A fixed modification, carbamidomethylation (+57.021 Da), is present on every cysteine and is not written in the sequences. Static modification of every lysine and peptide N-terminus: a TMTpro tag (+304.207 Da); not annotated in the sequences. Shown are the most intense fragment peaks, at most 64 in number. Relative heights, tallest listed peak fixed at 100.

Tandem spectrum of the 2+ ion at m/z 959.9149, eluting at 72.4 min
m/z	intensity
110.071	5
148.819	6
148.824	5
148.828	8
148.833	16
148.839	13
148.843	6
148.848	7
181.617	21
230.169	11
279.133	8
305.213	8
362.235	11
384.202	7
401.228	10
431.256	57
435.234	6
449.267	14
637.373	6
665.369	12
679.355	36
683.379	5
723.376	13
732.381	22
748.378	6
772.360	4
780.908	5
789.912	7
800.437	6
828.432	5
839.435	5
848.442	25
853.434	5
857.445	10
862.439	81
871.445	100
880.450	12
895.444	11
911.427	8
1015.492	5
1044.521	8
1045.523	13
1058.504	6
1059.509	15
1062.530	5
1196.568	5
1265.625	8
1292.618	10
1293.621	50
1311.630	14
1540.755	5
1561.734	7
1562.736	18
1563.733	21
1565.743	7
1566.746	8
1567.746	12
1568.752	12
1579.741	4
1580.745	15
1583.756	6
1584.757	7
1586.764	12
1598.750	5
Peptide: GS[+79.9663]PHYFS[+79.9663]PFRPY
P(correct): 0.99
Calculated monoisotopic mass: 1917.8177 Da
Precursor mass error: -1.3 ppm
Intensity explained: 20%
Cleavages seen: 4 of 11
Protein's organism: Homo sapiens
Observed mass: 1917.815 Da
Order taken from the database: S2-S7, P8-F9, P11-Y12
Assigned peaks: 110.071: imm. H, 279.133: y2, 305.213: intact tag, 362.235: b1, 431.256: b2-H3PO4, 435.234: y3, 665.369: b4-H3PO4, 679.355: y5, 748.378: y6-H3PO4, 828.432: b5-H3PO4, 895.444: y7-H3PO4, 1058.504: y8-H3PO4, 1292.618: y10-H3PO4

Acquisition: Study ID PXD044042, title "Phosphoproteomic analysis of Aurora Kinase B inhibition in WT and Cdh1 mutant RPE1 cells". This sample is of Homo sapiens origin. Sample details: strain: RPE1; material: cells; tmt mix: wild type and Cdh1 mutant, barasertib and untreated. Enzyme: trypsin. The mass spectrometer used was Orbitrap Eclipse, with HCD as the fragmentation method.